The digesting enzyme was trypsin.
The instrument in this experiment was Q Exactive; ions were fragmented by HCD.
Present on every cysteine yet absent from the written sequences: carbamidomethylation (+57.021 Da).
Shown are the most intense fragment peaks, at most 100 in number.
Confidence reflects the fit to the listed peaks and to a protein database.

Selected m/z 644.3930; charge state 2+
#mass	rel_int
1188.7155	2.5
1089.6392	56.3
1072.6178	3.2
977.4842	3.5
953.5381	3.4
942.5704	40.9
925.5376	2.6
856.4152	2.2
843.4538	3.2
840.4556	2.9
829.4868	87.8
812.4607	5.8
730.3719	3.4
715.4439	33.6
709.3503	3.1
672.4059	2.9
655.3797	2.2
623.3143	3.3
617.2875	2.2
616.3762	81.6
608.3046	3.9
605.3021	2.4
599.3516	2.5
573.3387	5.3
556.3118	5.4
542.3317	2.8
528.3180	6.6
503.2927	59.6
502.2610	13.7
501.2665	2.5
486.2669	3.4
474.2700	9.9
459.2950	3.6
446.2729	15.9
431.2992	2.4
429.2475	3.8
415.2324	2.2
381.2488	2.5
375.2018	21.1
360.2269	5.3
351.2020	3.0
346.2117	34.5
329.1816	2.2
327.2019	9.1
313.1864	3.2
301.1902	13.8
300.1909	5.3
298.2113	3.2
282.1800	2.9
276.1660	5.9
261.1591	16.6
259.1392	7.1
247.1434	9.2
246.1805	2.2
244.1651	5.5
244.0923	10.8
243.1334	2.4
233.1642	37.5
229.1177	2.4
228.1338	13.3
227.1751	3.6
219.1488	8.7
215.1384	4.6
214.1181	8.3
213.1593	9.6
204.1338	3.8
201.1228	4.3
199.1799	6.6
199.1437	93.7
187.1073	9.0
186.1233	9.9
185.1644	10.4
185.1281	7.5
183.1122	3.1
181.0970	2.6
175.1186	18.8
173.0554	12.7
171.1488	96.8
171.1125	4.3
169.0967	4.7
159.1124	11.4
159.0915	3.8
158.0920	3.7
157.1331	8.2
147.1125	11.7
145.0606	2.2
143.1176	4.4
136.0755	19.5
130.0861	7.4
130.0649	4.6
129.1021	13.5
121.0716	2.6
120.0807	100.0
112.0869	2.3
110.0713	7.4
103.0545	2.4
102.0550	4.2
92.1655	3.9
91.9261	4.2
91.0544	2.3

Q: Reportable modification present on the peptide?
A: No, nothing to report.

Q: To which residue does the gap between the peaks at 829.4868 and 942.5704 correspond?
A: gap=113.0836; residue=leucine or isoleucine (L/I); residue mass=113.0841

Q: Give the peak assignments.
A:
175.1186  y1
276.1660  y2
446.2729  y4
503.2927  y5
616.3762  y6
715.4439  y7
829.4868  y8
942.5704  y9
1089.6392  y10
1188.7155  y11
199.1437  b2
346.2117  b3
459.2950  b4
573.3387  b5
672.4059  b6
158.0920  y1-NH3
259.1392  y2-NH3
429.2475  y4-NH3
486.2669  y5-NH3
599.3516  y6-NH3
812.4607  y8-NH3
925.5376  y9-NH3
1072.6178  y10-NH3
556.3118  b5-NH3
655.3797  b6-NH3
171.1488  a2
431.2992  a4
143.1176  int. LG-CO
171.1125  int. LG
185.1644  int. VL-CO
186.1233  int. NV-CO
213.1593  int. VL
214.1181  int. NV
215.1384  int. IT
219.1488  int. VF-CO
228.1338  int. LN
233.1642  int. FL-CO
247.1434  int. VF
261.1591  int. FL
327.2019  int. LNV
329.1816  int. GGIT
360.2269  int. VFL
375.2018  int. FLN
474.2700  int. VFLN
112.0869  imm. R-NH3
120.0807  imm. F

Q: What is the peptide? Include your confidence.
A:
1) VVFLNVLGGITR 99%

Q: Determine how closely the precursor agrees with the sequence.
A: Computed m/z 644.3928, giving +0.3 ppm error.

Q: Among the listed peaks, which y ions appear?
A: y1, y2, y4, y5, y6, y7, y8, y9, y10 and y11.

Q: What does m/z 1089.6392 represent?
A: m/z 1089.6392 is labelled y10, which refers to the last 10 residues (FLNVLGGITR), charge 1+.